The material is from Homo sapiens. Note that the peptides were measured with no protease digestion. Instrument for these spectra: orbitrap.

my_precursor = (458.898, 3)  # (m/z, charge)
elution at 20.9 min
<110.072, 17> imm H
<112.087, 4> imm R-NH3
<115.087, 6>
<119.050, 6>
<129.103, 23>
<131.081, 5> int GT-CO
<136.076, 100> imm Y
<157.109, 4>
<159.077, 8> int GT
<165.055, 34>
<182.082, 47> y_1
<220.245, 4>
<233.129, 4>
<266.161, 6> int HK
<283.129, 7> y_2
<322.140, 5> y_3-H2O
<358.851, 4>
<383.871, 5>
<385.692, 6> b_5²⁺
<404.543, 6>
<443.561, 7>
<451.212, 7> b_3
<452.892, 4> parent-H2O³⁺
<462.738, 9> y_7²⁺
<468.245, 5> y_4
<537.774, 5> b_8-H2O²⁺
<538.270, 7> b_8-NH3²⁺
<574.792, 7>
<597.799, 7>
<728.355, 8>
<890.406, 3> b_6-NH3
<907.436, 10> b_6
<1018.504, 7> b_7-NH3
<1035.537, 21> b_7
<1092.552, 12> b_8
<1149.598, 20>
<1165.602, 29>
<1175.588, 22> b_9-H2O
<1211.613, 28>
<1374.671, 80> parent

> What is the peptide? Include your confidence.
RYMYRHKGTY (0.99)

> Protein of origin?
Glycophorin-C (GYPC, P04921), residues 82 to 91.